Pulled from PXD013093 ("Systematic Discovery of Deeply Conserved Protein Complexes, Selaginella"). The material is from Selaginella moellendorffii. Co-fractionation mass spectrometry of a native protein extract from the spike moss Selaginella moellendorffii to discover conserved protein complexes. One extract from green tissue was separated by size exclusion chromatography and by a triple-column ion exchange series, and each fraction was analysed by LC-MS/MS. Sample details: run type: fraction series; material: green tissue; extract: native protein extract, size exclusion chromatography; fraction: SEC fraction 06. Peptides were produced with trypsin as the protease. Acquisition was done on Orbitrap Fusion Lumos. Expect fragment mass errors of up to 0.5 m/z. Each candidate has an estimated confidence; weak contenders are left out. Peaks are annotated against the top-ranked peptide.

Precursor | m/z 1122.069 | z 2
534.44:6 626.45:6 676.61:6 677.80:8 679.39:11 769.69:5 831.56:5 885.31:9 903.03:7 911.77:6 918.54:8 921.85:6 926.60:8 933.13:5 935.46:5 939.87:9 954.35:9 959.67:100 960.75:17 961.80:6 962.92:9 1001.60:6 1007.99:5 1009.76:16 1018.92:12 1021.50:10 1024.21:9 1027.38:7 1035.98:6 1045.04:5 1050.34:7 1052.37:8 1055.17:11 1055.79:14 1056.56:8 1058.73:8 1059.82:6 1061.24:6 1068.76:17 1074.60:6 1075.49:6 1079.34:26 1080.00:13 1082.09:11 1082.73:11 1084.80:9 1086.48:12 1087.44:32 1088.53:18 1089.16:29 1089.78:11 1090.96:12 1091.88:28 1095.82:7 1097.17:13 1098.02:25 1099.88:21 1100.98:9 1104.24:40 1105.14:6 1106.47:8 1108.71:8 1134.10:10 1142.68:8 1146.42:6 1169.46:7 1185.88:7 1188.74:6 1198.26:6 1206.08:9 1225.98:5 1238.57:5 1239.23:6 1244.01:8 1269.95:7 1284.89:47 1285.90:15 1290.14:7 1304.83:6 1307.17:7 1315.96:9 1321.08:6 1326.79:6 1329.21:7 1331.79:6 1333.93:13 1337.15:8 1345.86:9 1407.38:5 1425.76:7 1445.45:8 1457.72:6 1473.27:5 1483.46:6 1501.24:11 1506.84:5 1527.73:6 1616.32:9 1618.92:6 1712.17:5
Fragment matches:
| m/z | ion |
|---|---|
| 676.61 | y6 |
| 959.67 | y9 |
| 960.75 | y9 M+1 |
| 1058.73 | y10 |
| 1059.82 | y10 M+1 |
| 1185.88 | b12 |
| 1244.01 | y12 |
| 1284.89 | b13 |
| 1285.90 | b13 M+1 |
Hits: {"LEVSSGVAEQGQVPSVTTQGNR": 0.60, "none of these": 0.40}
Observed mass: 2242.123 Da